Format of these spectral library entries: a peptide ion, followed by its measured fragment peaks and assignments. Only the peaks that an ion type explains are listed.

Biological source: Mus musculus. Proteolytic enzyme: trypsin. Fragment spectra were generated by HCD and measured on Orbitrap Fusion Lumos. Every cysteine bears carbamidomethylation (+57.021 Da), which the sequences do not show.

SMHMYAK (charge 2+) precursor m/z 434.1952
129.102 / 55 <y1-H2O>
130.086 / 37 <y1-NH3>
136.076 / 10 <immonium Y>
147.113 / 52 <y1>
191.085 / 63 <a2>
200.140 / 9 <y2-H2O>
201.123 / 10 <y2-NH3>
218.150 / 34 <y2>
219.080 / 8 <b2>
241.111 / 10 <internal-MH-CO>
267.116 / 10 <internal-MY-CO>
269.107 / 54 <internal-MH>
295.111 / 10 <internal-MY>
325.160 / 100 <y5++>
338.128 / 25 <b3-H2O>
356.139 / 62 <b3>
366.147 / 6 <internal-MYA>
381.213 / 43 <y3>
390.680 / 18 <y6++>
400.147 / 5 <internal-MHM>
432.170 / 27 <internal-HMY>
459.184 / 7 <a4>
487.179 / 32 <b4>
503.207 / 26 <internal-HMYA>
512.254 / 53 <y4>
649.313 / 73 <y5>
693.281 / 3 <a6>
703.269 / 2 <b6-H2O>
721.280 / 7 <b6>
780.356 / 5 <y6>
Posterior probability: 99%

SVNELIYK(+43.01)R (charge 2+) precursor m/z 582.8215
136.076 / 9 <immonium Y>
159.113 / 100 <a2>
175.119 / 27 <y1>
187.108 / 43 <b2>
301.152 / 19 <b3>
346.221 / 12 <y2>
357.175 / 24 <internal-NEL>
430.194 / 19 <b4>
492.258 / 17 <y3-NH3>
509.284 / 69 <y3>
543.282 / 8 <b5>
605.341 / 14 <y4-NH3>
622.367 / 85 <y4>
718.421 / 11 <y5-NH3>
735.454 / 65 <y5>
847.467 / 9 <y6-NH3>
864.498 / 23 <y6>
961.512 / 29 <y7-NH3>
978.536 / 62 <y7>
Posterior probability: 90%